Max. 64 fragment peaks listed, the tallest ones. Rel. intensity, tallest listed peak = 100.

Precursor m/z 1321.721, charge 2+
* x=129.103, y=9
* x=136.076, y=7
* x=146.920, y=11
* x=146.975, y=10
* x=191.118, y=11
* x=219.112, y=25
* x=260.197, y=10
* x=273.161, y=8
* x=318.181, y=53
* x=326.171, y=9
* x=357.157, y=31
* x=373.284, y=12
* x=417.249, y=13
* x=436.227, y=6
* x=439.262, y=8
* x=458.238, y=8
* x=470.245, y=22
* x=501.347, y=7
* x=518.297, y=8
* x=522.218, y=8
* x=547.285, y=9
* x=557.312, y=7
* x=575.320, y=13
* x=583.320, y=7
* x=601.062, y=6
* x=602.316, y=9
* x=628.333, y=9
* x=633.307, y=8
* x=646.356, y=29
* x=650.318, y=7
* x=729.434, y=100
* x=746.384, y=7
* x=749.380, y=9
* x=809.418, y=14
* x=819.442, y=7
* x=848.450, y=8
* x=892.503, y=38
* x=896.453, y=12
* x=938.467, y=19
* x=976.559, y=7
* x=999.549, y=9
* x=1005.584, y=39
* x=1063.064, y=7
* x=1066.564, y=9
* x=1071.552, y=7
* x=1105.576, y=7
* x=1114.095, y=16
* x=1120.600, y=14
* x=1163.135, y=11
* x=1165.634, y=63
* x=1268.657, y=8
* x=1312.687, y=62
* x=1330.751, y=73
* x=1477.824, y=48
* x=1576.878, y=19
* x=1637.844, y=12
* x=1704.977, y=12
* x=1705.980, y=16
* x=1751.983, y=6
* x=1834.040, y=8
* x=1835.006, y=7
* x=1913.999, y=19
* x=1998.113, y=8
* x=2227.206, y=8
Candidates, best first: {"AFVVTGAYEKVFPLDIYPMQLLK": 0.99}
Modifications: none | Chemical formula: C128H196N26O32S | Intensity explained: 82% | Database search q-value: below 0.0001 | Protein's organism: Cellulophaga lytica | Measured neutral mass: 2641.427 Da | Residues the ladder does not order: A1-F2, P13-L14, P18-M19, L22-K23
Annotated peaks: [(129.103, "y1-H2O"), (136.076, "Y immonium"), (191.118, "a2"), (219.112, "b2"), (260.197, "y2"), (318.181, "b3"), (326.171, "int(PLD)"), (357.157, "int(PMQ)"), (373.284, "y3"), (417.249, "b4"), (470.245, "int(PMQL)"), (501.347, "y4"), (518.297, "b5"), (557.312, "b6-H2O"), (575.320, "b6"), (583.320, "b11^2"), (602.316, "int(PLDIY)"), (628.333, "b7-H2O"), (646.356, "b7"), (729.434, "y6"), (809.418, "b8"), (819.442, "b15^2"), (892.503, "y7"), (938.467, "b9"), (1005.584, "y8"), (1063.064, "y18^2"), (1066.564, "b10"), (1071.552, "b19^2"), (1120.600, "y9"), (1163.135, "y20^2"), (1165.634, "b11"), (1312.687, "b12"), (1330.751, "y11"), (1477.824, "y12"), (1576.878, "y13"), (1637.844, "b15"), (1704.977, "y14"), (1705.980, "y14+i"), (1834.040, "y15"), (1913.999, "b17")]

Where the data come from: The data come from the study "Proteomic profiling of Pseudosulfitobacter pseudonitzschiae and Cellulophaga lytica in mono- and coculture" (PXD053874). The study covers Cellulophaga lytica and Pseudosulfitobacter pseudonitzschiae. Conditions of this sample: material: cells from agar colonies; medium: RMAR agar (1.2% agar). The sample was digested using trypsin. Recorded with HCD fragmentation (instrument: Orbitrap Exploris 480).